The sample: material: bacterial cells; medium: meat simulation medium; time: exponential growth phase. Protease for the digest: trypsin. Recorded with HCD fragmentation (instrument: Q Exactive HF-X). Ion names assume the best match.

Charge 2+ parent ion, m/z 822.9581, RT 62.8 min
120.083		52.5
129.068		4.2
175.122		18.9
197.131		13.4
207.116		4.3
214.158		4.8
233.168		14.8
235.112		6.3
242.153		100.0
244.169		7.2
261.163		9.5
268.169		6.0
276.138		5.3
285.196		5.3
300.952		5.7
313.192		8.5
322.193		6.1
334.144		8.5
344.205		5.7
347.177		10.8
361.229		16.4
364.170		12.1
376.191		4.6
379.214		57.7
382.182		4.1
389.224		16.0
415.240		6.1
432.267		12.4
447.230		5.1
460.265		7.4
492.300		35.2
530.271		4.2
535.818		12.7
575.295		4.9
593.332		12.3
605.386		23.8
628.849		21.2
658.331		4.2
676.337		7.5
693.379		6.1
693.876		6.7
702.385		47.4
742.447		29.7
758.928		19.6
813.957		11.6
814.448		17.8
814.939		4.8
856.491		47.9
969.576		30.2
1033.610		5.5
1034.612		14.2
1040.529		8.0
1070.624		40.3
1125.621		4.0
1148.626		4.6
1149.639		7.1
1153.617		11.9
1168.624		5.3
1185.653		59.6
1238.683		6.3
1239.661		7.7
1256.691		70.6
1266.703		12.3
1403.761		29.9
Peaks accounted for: {"120.083": "imm F", "129.068": "b2", "175.122": "y1", "214.158": "a3", "233.168": "internal LF-CO", "242.153": "b3", "261.163": "internal LF", "322.193": "y2", "334.144": "internal FAD", "361.229": "a4", "379.214": "y3", "389.224": "b4", "432.267": "a5", "447.230": "internal LFAD", "460.265": "b5", "492.300": "y4", "535.818": "y9++", "575.295": "b6", "593.332": "y10++", "605.386": "y5", "628.849": "y11++", "658.331": "b7-H2O", "676.337": "b7", "693.379": "y12-H2O++", "693.876": "y12-NH3++", "702.385": "y12++", "742.447": "y6", "758.928": "y13++", "813.957": "precursor-H2O++", "814.448": "precursor-NH3++", "856.491": "y7", "969.576": "y8", "1040.529": "b10", "1070.624": "y9", "1125.621": "a11", "1153.617": "b11", "1168.624": "y10-NH3", "1185.653": "y10", "1238.683": "y11-H2O", "1239.661": "y11-NH3", "1256.691": "y11", "1266.703": "b12", "1403.761": "y12"}
Sequences that fit:
1. GALFADTLNHLIGFR - 99%
Chemical formula: C76H117N21O20
Theoretical neutral mass: 1643.8784 Da
Bond coverage: 13 of 14
Order taken from the database: G1-A2